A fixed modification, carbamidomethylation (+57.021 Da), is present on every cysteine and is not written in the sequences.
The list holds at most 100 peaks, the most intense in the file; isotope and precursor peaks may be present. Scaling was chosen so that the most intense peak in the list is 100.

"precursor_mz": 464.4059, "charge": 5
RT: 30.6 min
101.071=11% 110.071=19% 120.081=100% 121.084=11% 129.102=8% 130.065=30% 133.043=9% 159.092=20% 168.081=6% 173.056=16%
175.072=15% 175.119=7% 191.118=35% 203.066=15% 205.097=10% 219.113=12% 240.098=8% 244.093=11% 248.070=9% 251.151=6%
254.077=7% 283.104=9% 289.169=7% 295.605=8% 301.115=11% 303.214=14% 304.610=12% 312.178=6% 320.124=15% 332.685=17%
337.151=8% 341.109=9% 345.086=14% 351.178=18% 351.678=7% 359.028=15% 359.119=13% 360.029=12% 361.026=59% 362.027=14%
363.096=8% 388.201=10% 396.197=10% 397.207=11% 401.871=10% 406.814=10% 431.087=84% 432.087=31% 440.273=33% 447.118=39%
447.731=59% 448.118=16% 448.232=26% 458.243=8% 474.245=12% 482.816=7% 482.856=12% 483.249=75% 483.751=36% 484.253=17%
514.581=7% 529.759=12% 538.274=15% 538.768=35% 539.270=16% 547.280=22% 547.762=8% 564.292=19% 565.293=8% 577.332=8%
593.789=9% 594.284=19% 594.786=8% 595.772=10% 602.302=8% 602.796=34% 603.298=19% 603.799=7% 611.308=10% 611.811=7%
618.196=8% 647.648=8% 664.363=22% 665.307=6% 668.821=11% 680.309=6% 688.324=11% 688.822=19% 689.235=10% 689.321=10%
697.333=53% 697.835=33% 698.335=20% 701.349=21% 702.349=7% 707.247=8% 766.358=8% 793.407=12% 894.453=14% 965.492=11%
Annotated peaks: 303.214 is y2; 440.273 is y3; 577.332 is y4; 289.169 is y4^2+; 664.363 is y5; 332.685 is y5^2+; 793.407 is y6; 397.207 is y6^2+; 894.453 is y7; 447.731 is y7^2+; 965.492 is y8; 483.249 is y8^2+; 547.280 is y9^2+; 611.308 is y10^2+; 668.821 is y11^2+; 697.333 is y12^2+; 203.066 is b2; 363.096 is b3; 707.247 is b6; 129.102 is y1-H2O; 388.201 is y6-H2O^2+; 474.245 is y8-H2O^2+; 538.274 is y9-H2O^2+; 538.768 is y9-NH3^2+; 602.302 is y10-H2O^2+; 602.796 is y10-NH3^2+; 688.324 is y12-H2O^2+; 688.822 is y12-NH3^2+; 345.086 is b3-H2O; 618.196 is b5-H2O; 689.235 is b6-H2O; 175.072 is a2; 173.056 is int. GD; 191.118 is int. AF-CO; 205.097 is int. FG; 219.113 is int. AF; 244.093 is int. DQ; 248.070 is int. SC; 301.115 is int. GDQ; 320.124 is int. FGD; 101.071 is immonium Q; 110.071 is immonium H; 120.081 is immonium F; 133.043 is immonium C(cam); 159.092 is immonium W; 121.084 is immonium F isotope; 448.232 is y7^2+ isotope; 483.751 is y8^2+ isotope; 484.253 is y8^2+ 2nd isotope; 539.270 is y9-NH3^2+ isotope; 603.298 is y10-NH3^2+ isotope; 603.799 is y10-NH3^2+ 2nd isotope; 611.811 is y10^2+ isotope; 689.321 is y12-NH3^2+ isotope; 697.835 is y12^2+ isotope; 698.335 is y12^2+ 2nd isotope
Likeliest peptide: DSCSWAAFGDQQATESHHRK
Est. probability: 0.99
Not ruled out: -
Modified residues: only the fixed ones | Formula: C96H140N32O34S | Monoisotopic mass: 2316.9930 Da | Error: +0.0 ppm | Matched intensity: 63% | From protein: Aftiphilin (AFTPH, Q6ULP2) | Species: Homo sapiens | Precursor neutral mass: 2316.993 Da

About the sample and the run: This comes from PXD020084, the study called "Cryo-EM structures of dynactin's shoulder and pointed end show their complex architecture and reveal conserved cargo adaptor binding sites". Source organism: Homo sapiens. Experimental condition: run type: fraction series; material: purified dynactin complex from brain; treatment: BS3 crosslinking; dose: 1.5 mM BS3; time: 2 hours crosslinking at 4 °C; extract: strong cation exchange crosslink enrichment; fraction: SCX fractions 24-27. Protease: trypsin. Analysis was carried out on Orbitrap Fusion Lumos.